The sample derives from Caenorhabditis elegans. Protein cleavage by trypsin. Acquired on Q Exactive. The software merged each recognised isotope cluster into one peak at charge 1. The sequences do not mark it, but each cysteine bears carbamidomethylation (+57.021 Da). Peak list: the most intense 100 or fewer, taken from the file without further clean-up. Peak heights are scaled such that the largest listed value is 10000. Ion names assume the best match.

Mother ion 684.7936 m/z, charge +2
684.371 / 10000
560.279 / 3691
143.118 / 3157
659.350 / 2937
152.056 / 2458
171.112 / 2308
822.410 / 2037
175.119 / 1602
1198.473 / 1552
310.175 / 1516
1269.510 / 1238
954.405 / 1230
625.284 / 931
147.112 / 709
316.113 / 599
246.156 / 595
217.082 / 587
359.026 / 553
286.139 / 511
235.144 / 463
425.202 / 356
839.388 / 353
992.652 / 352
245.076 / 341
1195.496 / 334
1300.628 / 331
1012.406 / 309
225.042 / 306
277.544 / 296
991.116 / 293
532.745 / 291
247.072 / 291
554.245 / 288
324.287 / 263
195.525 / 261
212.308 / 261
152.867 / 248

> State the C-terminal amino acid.
That is lysine (K).

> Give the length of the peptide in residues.
Residue count: 12.

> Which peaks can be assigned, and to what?
147.11 y1 +K, 310.18 y2 +Y, 425.20 y3 +D, 554.25 y4 +E, 625.28 y5 +A, 954.41 y8 +DDV, 1198.47 y10 +DE, 1269.51 y11 +A, 171.11 b2 +VA, 286.14 b3 +D, 143.12 a2, 217.08 internal DE-CO, 245.08 internal DE, 316.11 internal ADE

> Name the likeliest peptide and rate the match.
VADEDDVAEDYK (high)

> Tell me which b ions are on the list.
b2 and b3.

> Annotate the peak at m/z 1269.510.
The ion y11 accounts for m/z 1269.510: the last 11 residues (ADEDDVAEDYK), charge 1+.

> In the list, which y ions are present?
y1, y2, y3, y4, y5, y8, y10 and y11.